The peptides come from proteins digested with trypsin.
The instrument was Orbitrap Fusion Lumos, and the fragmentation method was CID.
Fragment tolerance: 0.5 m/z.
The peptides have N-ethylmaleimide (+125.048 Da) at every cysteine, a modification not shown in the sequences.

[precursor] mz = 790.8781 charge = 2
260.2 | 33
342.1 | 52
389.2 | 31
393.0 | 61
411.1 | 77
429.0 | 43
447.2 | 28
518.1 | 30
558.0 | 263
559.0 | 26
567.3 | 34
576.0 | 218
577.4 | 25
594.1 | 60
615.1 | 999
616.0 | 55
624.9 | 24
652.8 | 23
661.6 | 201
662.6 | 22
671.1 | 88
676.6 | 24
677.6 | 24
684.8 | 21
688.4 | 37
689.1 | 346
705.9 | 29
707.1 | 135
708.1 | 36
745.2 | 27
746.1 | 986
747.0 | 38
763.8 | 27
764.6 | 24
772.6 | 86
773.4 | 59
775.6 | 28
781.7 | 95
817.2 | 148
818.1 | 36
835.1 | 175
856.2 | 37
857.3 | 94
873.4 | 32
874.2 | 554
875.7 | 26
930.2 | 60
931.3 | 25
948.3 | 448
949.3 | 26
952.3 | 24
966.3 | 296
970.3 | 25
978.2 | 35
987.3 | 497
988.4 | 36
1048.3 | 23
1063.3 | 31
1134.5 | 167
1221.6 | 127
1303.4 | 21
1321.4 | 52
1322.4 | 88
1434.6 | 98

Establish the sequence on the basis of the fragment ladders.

Precursor m/z 790.8781, charge 2+, neutral mass 1579.742 Da.

y series, C-terminal end first, starting from the mass of water plus a proton (19.018):
y2 260.2: +241.2 = perhaps K/Q + L/I (order unknown)
y3 389.2: +129.0 = E
y4 518.1: +128.9 = E
y5 615.1: +97.0 = P
y6 746.1: +131.0 = M
y7 874.2: +128.1 = K/Q
y8 987.3: +113.1 = L/I
y9 1134.5: +147.2 = F
y10 1221.6: +87.1 = S
y11 1322.4: +100.8 = T
What is left from the last y ion to MH+: 258.3 = perhaps E + E

For the b series, read from the N-terminus and start from a proton (1.007):
b(n) 447.2: +446.2 = a gap that this step does not resolve
b(n) 594.1: +146.9 = F
b(n) 707.1: +113.0 = L/I
b(n) 835.1: +128.0 = K/Q
b(n) 966.3: +131.2 = M
b(n) 1063.3: +97.0 = P
b(n) 1321.4: +258.1 = perhaps E + E
How far from the last b ion to MH+ minus water? 241.3 = perhaps K/Q + L/I (order unknown)

So far the sequence reads (258.3 Da)TSFL(K/Q)MPEE(241.2 Da), with masses in place of the unread parts. Leu and Ile weigh the same, so both are written L.

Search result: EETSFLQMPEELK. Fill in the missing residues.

The gap of 258.3 is EE, calculated 258.085.
The gap of 241.2 is LK, calculated 241.179.
The peptide's calculated mass is 1579.744 Da.

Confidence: 99%
Explained peaks: 260.2 y2; 389.2 y3; 518.1 y4; 615.1 y5; 746.1 y6; 874.2 y7; 987.3 y8; 1134.5 y9; 1221.6 y10; 1322.4 y11; 661.6 y11^2; 447.2 b4; 594.1 b5; 707.1 b6; 835.1 b7; 966.3 b8; 1063.3 b9; 1321.4 b11; 856.2 y7-18; 857.3 y7-17; 970.3 y8-17; 342.1 b3-18; 429.0 b4-18; 576.0 b5-18; 689.1 b6-18; 817.2 b7-18; 948.3 b8-18; 1303.4 b11-18; 1434.6 b12 or y12-17; 781.7 precursor-18^2; 616.0 y5 iso1; 708.1 b6 iso1; 747.0 y6 iso1; 988.4 y8 iso1